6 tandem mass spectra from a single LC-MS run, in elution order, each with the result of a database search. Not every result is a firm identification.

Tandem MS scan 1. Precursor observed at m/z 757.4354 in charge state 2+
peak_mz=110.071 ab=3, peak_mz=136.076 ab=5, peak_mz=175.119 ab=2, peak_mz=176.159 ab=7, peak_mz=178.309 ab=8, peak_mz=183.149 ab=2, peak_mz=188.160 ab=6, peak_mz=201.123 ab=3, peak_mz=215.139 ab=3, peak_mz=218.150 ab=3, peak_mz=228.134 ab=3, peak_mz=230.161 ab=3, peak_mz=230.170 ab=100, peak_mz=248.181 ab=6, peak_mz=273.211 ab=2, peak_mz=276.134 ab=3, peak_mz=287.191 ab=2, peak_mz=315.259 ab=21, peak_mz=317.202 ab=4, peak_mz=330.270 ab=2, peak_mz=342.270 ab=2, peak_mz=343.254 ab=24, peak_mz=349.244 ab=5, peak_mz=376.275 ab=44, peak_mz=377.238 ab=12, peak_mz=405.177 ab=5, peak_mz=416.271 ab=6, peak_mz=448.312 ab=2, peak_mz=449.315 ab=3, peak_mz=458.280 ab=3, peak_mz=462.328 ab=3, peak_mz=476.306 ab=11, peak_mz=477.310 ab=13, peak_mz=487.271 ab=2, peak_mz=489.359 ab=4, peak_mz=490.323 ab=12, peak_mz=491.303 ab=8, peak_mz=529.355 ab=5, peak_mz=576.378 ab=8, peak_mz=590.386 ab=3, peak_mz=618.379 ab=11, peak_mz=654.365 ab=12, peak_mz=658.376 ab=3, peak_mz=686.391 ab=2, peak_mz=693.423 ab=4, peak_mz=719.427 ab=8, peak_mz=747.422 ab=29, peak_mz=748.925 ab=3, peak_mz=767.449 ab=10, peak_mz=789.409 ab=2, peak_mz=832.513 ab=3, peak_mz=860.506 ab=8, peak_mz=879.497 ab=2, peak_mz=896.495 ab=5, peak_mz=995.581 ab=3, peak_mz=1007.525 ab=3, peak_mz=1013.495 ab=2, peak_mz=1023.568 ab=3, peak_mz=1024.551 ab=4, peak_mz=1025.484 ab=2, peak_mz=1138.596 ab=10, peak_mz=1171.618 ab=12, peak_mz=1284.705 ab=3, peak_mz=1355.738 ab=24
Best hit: (+229.16)-IFQEIYDK(+229.16) (prob. 0.99)
Modified residues: a TMT 6/10/11-plex tag on the N-terminus and a TMT 6/10/11-plex tag on K8; Formula: C66[13C]8H114N12[15N]2O19; Monoisotopic mass: 1512.8594 Da; Protein: Isocitrate dehydrogenase [NADP] cytoplasmic (Idh1, O88844); Observed mass: 1512.856 Da
Labelled peaks:
| m/z | ion |
|---|---|
| 136.076 | immonium Y |
| 230.170 | intact tag |
| 276.134 | internal FQ |
| 315.259 | a(1) |
| 343.254 | b(1) |
| 376.275 | y(1) |
| 405.177 | internal FQE |
| 462.328 | a(2) |
| 490.323 | b(2) |
| 491.303 | y(2) |
| 590.386 | a(3) |
| 618.379 | b(3) |
| 654.365 | y(3) |
| 719.427 | a(4) |
| 747.422 | b(4) |
| 748.925 | precursor-NH3²⁺ |
| 767.449 | y(4) |
| 832.513 | a(5) |
| 860.506 | b(5) |
| 896.495 | y(5) |
| 995.581 | a(6) |
| 1007.525 | y(6)-NH3 |
| 1023.568 | b(6) |
| 1024.551 | y(6) |
| 1138.596 | b(7) |
| 1171.618 | y(7) |

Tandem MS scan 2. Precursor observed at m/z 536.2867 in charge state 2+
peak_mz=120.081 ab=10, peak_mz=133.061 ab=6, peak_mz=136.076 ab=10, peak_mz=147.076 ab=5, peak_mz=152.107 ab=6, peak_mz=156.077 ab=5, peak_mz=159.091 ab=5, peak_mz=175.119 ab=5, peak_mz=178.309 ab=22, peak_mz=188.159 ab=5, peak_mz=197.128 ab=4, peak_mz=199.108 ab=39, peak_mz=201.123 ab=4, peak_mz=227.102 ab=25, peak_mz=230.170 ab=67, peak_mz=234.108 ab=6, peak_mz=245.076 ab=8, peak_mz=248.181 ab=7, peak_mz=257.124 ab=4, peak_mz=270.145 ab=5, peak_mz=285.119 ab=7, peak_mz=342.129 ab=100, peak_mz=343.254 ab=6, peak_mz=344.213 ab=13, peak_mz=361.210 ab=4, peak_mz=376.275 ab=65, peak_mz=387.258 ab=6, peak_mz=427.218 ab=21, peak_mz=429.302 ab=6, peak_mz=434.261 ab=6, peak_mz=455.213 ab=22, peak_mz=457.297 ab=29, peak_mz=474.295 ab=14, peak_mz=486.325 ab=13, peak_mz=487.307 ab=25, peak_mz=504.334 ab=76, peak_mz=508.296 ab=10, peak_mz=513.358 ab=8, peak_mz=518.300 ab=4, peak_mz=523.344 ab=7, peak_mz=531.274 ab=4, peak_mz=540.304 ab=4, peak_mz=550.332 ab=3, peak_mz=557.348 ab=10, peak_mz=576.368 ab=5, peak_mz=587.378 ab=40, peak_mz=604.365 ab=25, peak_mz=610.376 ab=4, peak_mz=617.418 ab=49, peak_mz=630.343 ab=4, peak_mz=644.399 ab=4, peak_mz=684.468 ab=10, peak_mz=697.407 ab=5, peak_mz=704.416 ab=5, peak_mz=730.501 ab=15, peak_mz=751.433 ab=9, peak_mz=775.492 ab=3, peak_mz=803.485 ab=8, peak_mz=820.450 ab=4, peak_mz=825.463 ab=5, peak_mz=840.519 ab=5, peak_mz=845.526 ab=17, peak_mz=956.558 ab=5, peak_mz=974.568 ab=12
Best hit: (+229.16)-NLFFSTN (prob. 0.70)
Observed mass: 1070.559 Da
Labelled peaks:
| m/z | ion |
|---|---|
| 120.081 | immonium F |
| 133.061 | y(1) |
| 230.170 | intact tag |
| 234.108 | y(2) |
| 344.213 | b(1) |
| 429.302 | a(2) |
| 457.297 | b(2) |
| 576.368 | a(3) |
| 604.365 | b(3) |
| 751.433 | b(4) |
| 820.450 | b(5)-H2O |

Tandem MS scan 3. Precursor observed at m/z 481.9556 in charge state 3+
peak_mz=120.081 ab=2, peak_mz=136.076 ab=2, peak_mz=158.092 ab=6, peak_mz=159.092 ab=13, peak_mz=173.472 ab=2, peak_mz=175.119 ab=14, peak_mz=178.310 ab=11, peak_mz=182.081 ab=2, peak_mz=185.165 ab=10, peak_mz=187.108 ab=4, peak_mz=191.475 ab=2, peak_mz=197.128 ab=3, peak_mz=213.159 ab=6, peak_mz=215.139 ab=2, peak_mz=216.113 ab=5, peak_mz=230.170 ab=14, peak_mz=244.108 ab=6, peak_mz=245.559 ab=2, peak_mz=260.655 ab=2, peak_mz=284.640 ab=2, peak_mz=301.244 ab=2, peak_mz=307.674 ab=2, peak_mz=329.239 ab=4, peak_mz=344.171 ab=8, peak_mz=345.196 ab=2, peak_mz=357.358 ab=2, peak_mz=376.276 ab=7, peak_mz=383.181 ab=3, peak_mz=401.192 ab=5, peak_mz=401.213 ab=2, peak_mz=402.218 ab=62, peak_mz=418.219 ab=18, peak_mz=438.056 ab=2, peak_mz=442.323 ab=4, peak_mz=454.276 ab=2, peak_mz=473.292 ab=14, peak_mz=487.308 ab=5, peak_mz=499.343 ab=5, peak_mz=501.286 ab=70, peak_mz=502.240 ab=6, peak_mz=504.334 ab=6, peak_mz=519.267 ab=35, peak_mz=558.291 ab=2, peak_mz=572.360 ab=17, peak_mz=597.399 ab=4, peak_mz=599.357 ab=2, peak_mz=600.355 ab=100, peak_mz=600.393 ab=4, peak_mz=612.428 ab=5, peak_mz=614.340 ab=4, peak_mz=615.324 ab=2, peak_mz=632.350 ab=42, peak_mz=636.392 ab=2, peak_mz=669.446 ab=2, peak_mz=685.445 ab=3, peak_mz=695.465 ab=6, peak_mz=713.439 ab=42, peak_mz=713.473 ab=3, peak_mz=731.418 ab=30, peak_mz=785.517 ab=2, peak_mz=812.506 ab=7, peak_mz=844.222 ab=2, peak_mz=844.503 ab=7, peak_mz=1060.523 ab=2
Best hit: (+229.16)-GDVVIVLTGWR (prob. 0.99)
Modified residues: a TMT 6/10/11-plex tag on the N-terminus; Formula: C64[13C]4H111N16[15N]O17; Monoisotopic mass: 1442.8448 Da; Protein: Pyruvate kinase PKM (Pkm, P52480); Observed mass: 1442.845 Da
Labelled peaks:
| m/z | ion |
|---|---|
| 158.092 | y(1)-NH3 |
| 159.092 | immonium W |
| 175.119 | y(1) |
| 185.165 | internal VI-CO |
| 197.128 | internal LT-H2O |
| 213.159 | internal VI |
| 215.139 | internal LT |
| 216.113 | internal GW-CO |
| 230.170 | intact tag |
| 244.108 | internal GW |
| 307.674 | y(5)-H2O²⁺ |
| 344.171 | y(2)-NH3 |
| 401.192 | y(3)-NH3 |
| 402.218 | b(2) |
| 418.219 | y(3) |
| 473.292 | a(3) |
| 501.286 | b(3) |
| 502.240 | y(4)-NH3 |
| 519.267 | y(4) |
| 572.360 | a(4) |
| 600.355 | b(4) |
| 614.340 | y(5)-H2O |
| 615.324 | y(5)-NH3 |
| 632.350 | y(5) |
| 685.445 | a(5) |
| 713.439 | b(5) |
| 731.418 | y(6) |
| 812.506 | b(6) |
| 844.503 | y(7) |

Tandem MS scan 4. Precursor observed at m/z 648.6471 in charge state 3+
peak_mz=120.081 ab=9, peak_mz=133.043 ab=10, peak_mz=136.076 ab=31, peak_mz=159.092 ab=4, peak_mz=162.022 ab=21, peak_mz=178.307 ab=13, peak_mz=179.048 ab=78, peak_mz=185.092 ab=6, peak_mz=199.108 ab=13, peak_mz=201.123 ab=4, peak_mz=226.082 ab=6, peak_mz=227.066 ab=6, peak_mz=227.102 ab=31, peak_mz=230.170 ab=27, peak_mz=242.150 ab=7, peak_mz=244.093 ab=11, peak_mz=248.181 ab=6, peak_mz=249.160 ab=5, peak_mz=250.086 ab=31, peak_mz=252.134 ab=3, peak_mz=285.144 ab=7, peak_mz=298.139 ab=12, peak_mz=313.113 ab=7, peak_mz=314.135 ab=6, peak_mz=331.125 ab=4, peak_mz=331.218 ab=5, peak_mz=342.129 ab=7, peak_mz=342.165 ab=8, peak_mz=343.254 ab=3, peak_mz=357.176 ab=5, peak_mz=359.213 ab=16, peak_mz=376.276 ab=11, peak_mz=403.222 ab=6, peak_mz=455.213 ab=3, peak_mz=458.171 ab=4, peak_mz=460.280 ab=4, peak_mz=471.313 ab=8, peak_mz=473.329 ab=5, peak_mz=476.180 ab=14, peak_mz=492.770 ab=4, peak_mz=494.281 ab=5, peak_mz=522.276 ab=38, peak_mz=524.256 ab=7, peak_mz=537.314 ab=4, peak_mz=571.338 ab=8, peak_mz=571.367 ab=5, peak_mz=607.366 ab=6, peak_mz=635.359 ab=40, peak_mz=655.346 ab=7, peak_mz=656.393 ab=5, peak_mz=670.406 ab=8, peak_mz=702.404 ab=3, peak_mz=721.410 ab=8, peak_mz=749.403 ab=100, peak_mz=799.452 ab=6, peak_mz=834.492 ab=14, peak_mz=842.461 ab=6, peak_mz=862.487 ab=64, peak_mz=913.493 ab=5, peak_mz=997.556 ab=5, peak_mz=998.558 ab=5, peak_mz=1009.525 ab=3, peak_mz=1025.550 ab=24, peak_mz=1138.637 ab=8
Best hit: (+229.16)-EYLNLYLQDSPEAC(+57.02) (prob. 0.99)
Modified residues: a TMT 6/10/11-plex tag on the N-terminus and carbamidomethylation on C14; Formula: C83[13C]4H131N18[15N]O29S; Monoisotopic mass: 1942.9185 Da; Protein: Glutathione S-transferase omega-1 (Gsto1, O09131); Observed mass: 1942.919 Da
Labelled peaks:
| m/z | ion |
|---|---|
| 133.043 | immonium C(cam) |
| 136.076 | immonium Y |
| 179.048 | y(1) |
| 185.092 | internal SP |
| 199.108 | internal PE-CO |
| 227.102 | internal PE |
| 230.170 | intact tag |
| 242.150 | internal LQ |
| 244.093 | internal QD |
| 250.086 | y(2) |
| 298.139 | internal PEA |
| 313.113 | internal QDS-H2O |
| 314.135 | internal SPE |
| 331.125 | internal QDS |
| 331.218 | a(1) |
| 357.176 | internal LQD |
| 359.213 | b(1) |
| 458.171 | y(4)-H2O |
| 476.180 | y(4) |
| 494.281 | a(2) |
| 522.276 | b(2) |
| 607.366 | a(3) |
| 635.359 | b(3) |
| 721.410 | a(4) |
| 749.403 | b(4) |
| 834.492 | a(5) |
| 862.487 | b(5) |
| 997.556 | a(6) |
| 998.558 | a(6) 13C |
| 1025.550 | b(6) |
| 1138.637 | b(7) |

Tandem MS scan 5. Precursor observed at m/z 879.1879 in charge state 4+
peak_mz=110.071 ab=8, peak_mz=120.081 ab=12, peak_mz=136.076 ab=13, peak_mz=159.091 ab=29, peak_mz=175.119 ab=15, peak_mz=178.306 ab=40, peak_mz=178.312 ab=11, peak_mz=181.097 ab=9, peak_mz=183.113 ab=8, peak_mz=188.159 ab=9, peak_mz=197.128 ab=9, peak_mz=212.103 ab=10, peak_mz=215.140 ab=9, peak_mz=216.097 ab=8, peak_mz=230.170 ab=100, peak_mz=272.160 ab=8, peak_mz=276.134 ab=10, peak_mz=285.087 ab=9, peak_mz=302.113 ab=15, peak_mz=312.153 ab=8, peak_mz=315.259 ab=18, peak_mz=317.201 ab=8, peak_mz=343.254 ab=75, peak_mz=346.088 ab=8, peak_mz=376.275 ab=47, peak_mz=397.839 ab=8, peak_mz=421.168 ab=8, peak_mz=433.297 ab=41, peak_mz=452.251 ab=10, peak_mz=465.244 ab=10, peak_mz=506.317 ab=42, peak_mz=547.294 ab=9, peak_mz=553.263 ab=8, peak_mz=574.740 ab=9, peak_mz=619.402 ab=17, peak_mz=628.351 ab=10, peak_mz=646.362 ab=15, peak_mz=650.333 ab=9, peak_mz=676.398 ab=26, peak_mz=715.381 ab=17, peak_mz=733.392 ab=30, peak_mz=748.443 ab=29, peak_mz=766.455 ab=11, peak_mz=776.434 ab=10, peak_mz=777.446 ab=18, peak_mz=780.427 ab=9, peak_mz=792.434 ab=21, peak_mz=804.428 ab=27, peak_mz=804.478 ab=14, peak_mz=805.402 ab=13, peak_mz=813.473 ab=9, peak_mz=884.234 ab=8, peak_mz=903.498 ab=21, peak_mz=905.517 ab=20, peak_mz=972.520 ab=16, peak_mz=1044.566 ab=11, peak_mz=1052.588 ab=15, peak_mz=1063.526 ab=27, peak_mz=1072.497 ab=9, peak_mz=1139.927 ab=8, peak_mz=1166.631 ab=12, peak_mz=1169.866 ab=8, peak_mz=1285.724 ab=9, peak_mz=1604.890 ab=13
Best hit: (+229.16)-SETVSAVC(+57.02)LPTVDDDFPAGTLC(+57.02)ATTGWGK(+229.16) (prob. 0.90)
Modified residues: a TMT 6/10/11-plex tag on the N-terminus, carbamidomethylation on C8, carbamidomethylation on C22 and a TMT 6/10/11-plex tag on K29; Formula: C147[13C]8H243N35[15N]2O51S2; Monoisotopic mass: 3512.7209 Da; Protein: Chymotrypsinogen B (Ctrb1, Q9CR35); Observed mass: 3512.722 Da
Labelled peaks:
| m/z | ion |
|---|---|
| 120.081 | immonium F |
| 159.091 | immonium W |
| 230.170 | intact tag |
| 272.160 | internal GTL |
| 317.201 | b(1) |
| 346.088 | internal DDD |
| 376.275 | y(1) |
| 433.297 | y(2) |
| 547.294 | b(3) |
| 628.351 | b(4)-H2O |
| 646.362 | b(4) |
| 676.398 | y(4) |
| 715.381 | b(5)-H2O |
| 733.392 | b(5) |
| 776.434 | a(6) |
| 777.446 | y(5) |
| 804.428 | b(6) |
| 903.498 | b(7) |
| 1063.526 | b(8) |

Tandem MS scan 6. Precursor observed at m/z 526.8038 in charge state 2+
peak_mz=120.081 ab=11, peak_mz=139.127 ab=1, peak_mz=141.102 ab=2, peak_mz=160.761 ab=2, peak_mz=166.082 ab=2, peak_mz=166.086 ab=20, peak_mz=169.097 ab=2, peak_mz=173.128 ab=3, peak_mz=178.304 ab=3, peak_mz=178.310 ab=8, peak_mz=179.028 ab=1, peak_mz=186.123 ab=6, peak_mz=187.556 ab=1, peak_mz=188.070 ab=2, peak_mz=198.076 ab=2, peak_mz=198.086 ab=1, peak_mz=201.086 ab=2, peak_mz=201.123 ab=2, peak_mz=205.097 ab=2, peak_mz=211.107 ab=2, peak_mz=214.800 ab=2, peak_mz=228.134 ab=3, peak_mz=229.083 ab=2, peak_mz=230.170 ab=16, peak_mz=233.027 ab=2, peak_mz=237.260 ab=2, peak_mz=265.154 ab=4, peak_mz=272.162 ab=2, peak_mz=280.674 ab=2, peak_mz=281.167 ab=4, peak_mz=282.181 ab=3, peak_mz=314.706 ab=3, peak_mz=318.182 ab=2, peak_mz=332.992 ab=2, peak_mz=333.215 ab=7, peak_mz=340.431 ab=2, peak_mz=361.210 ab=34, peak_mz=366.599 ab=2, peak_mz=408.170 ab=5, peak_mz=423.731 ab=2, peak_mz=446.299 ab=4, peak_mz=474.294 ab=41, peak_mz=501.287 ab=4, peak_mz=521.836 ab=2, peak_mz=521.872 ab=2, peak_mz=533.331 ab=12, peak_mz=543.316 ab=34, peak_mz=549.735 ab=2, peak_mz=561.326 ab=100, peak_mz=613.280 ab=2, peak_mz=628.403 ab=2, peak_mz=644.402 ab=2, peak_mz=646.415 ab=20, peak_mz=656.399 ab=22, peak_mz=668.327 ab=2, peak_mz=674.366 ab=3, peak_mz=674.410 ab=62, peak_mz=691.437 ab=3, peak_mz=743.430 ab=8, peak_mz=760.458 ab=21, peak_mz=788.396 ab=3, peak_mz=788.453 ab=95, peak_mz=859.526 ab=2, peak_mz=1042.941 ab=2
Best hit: (+229.16)-MLSLNVF (prob. 0.98)
Modified residues: a TMT 6/10/11-plex tag on the N-terminus; Formula: C46[13C]4H82N9[15N]O12S; Monoisotopic mass: 1051.5939 Da; Protein: Lysosome-associated membrane glycoprotein 1 (Lamp1, P11438); Observed mass: 1051.593 Da
Labelled peaks:
| m/z | ion |
|---|---|
| 120.081 | immonium F |
| 166.086 | y(1) |
| 173.128 | internal LS-CO |
| 201.123 | internal LS |
| 228.134 | internal LN |
| 230.170 | intact tag |
| 265.154 | y(2) |
| 333.215 | a(1) |
| 361.210 | b(1) |
| 446.299 | a(2) |
| 474.294 | b(2) |
| 533.331 | a(3) |
| 543.316 | b(3)-H2O |
| 561.326 | b(3) |
| 646.415 | a(4) |
| 656.399 | b(4)-H2O |
| 674.410 | b(4) |
| 760.458 | a(5) |
| 788.453 | b(5) |

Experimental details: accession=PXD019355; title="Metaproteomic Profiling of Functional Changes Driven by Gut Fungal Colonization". In terms of species, the sample is from Mus musculus. The sample: material: jejunal tissue. The protease used was trypsin. For these measurements the instrument was Orbitrap Fusion Lumos and fragmentation was done by HCD.